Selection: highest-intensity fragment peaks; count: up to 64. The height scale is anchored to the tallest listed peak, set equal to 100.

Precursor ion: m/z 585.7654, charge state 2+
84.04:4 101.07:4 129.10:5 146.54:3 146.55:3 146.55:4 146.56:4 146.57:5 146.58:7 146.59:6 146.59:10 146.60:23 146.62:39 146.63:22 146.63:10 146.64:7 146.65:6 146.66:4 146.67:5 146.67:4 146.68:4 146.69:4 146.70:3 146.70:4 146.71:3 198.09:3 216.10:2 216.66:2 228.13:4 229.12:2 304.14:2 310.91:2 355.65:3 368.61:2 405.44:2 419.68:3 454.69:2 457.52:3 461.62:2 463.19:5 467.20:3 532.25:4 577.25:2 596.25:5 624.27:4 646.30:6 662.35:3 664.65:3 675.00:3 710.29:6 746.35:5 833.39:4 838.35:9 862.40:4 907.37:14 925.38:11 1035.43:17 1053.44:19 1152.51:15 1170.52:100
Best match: RM(+15.99)YENQSQV, very high
Modifications: oxidation on M2
Precursor error: +2.3 ppm
Bonds covered: 7 of 8
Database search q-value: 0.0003
Taxon: Homo sapiens
Precursor neutral mass: 1169.516 Da
Ion assignments: {"84.04": "Imm-E-H2O", "101.07": "Imm-Q", "228.13": "y2-H2O", "229.12": "y2-NH3", "304.14": "b2", "355.65": "b5 2+", "419.68": "b6 2+", "454.69": "b7-NH3 2+", "463.19": "b7 2+", "467.20": "b3", "532.25": "b4-CH4SO", "577.25": "parent-NH3 2+", "596.25": "b4", "646.30": "b5-CH4SO", "710.29": "b5", "838.35": "b6", "907.37": "b7-H2O", "925.38": "b7", "1035.43": "b8-H2O", "1053.44": "b8", "1170.52": "parent"}

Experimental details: Taxonomy: Homo sapiens. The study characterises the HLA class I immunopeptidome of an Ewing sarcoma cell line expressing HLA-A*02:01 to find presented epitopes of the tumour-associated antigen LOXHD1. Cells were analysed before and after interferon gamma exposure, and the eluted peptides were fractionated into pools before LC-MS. Conditions of this sample: run type: fraction series; strain: SK-N-MC expressing HLA-A*02:01; material: cells; health: Ewing sarcoma; treatment: untreated; extract: HLA class I peptides (bb7.2 immunoprecipitation); fraction: 10. The peptides went into the measurement without being digested by a protease. The mass spectrometer was Orbitrap Fusion.